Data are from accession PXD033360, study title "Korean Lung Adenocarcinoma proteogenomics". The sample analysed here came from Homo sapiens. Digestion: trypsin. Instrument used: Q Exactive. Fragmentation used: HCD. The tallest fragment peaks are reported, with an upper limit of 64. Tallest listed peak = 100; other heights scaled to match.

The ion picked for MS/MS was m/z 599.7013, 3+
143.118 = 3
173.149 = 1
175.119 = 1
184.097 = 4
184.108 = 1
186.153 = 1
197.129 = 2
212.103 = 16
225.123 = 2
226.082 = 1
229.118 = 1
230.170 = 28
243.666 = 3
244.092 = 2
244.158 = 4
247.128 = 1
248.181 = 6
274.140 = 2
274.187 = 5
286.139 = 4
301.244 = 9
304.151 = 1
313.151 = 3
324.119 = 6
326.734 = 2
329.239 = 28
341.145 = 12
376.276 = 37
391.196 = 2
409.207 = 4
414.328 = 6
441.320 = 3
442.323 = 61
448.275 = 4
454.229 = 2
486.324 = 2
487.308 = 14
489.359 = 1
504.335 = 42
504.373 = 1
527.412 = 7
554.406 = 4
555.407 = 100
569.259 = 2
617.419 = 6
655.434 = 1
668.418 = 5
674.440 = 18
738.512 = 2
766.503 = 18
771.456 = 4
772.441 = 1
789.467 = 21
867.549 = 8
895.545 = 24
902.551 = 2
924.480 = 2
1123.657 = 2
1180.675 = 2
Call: (tmt)-VLLPNEIDGLQK(tmt) (very strong)
PTMs: a TMT 6/10/11-plex tag on the N-terminus and a TMT 6/10/11-plex tag on K12
Explained intensity: 87%
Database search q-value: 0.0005
Measured neutral mass: 1796.082 Da
Termini: one end was not made by the enzyme
Stretches of unproven order: P4-N5
Peak assignments:
143.118 = 3 ?
173.149 = 1 ?
175.119 = 1 ?
184.097 = 4 ?
184.108 = 1 int PN-28
186.153 = 1 ?
197.129 = 2 ?
212.103 = 16 int PN
225.123 = 2 ?
226.082 = 1 int NE-18
229.118 = 1 int ID
230.170 = 28 tag ion
243.666 = 3 ?
244.092 = 2 int NE
244.158 = 4 y2-17(2+)
247.128 = 1 ?
248.181 = 6 ?
274.140 = 2 ?
274.187 = 5 ?
286.139 = 4 int IDG
301.244 = 9 a1
304.151 = 1 ?
313.151 = 3 ?
324.119 = 6 ?
326.734 = 2 ?
329.239 = 28 b1
341.145 = 12 int PNE
376.276 = 37 y1
391.196 = 2 ?
409.207 = 4 ?
414.328 = 6 a2
441.320 = 3 ?
442.323 = 61 b2
448.275 = 4 ?
454.229 = 2 int LPNE
486.324 = 2 y2-18
487.308 = 14 y2-17
489.359 = 1 ?
504.335 = 42 y2
504.373 = 1 ?
527.412 = 7 a3
554.406 = 4 ?
555.407 = 100 b3
569.259 = 2 int PNEID
617.419 = 6 y3
655.434 = 1 ?
668.418 = 5 ?
674.440 = 18 y4
738.512 = 2 a5
766.503 = 18 b5
771.456 = 4 y5-18
772.441 = 1 y5-17
789.467 = 21 y5
867.549 = 8 a6
895.545 = 24 b6
902.551 = 2 y6
924.480 = 2 ?
1123.657 = 2 b8
1180.675 = 2 b9